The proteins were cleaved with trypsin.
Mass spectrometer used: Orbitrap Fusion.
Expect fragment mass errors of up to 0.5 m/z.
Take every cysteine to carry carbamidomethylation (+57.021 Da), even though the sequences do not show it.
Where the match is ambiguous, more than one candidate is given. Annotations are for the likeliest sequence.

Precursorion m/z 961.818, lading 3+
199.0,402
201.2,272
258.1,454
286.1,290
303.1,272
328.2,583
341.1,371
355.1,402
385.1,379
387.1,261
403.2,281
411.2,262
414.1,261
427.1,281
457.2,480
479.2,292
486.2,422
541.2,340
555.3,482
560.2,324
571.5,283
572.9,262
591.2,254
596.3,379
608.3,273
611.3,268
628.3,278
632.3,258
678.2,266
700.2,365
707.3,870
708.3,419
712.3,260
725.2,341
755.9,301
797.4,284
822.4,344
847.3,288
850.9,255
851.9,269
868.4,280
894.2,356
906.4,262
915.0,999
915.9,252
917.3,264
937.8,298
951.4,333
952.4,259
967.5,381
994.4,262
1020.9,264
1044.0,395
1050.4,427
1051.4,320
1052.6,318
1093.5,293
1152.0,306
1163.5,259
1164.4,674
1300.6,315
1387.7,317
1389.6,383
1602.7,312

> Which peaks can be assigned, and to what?
199.0	a2
286.1	y2-NH3 or b5(2+)
303.1	y2
355.1	b3
414.1	y3-H2O
560.2	y4
700.2	b6
707.3	y5
708.3	y5+i
822.4	y6
850.9	y14(2+)
851.9	b16-H2O(2+)
906.4	y15-H2O(2+)
917.3	b17(2+)
951.4	y7
952.4	y7+i
967.5	b18(2+)
1050.4	y8
1051.4	y8+i
1163.5	y9
1300.6	y10
1387.7	y11

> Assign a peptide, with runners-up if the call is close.
* LLQESEVVGVEVDVSHLVEDFQEQR, probability 0.99